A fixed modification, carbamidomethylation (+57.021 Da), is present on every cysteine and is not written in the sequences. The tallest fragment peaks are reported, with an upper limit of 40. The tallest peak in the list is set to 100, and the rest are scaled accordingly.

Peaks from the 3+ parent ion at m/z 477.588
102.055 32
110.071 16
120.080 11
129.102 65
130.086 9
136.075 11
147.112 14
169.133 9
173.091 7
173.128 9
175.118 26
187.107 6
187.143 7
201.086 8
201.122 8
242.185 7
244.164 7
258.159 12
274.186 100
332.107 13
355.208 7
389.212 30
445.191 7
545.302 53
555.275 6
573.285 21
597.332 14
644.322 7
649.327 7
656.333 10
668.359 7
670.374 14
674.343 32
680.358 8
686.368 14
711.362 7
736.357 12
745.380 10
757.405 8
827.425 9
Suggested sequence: LKSEDLAEGVDVR
Assignment confidence: secure
PTMs: none
Chemical formula: C60H103N17O23
Monoisotopic mass: 1429.7413 Da
Intensity explained: 59%
Source protein: AHNAK nucleoprotein (AHNAK, A0A671VWS5)
Residues the ladder does not order: L1-K2, S3-D5, G9-V10
Peak assignments:
274.186,y2
545.302,y5
674.343,y6
102.055,imm. E
389.212,y3
175.118,y1
573.285,b5
686.368,b6
332.107,int SED
745.380,y7
656.333,y6-H2O
757.405,b7
201.086,int AE
445.191,int SEDL
242.185,b2
668.359,b6-H2O
173.091,int AE-CO
555.275,b5-H2O

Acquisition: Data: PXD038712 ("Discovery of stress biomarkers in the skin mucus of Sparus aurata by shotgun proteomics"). Species of origin: Sparus aurata. Conditions of this sample: material: skin mucus; treatment: hypoxia. Digested with trypsin. These spectra were measured on Q Exactive.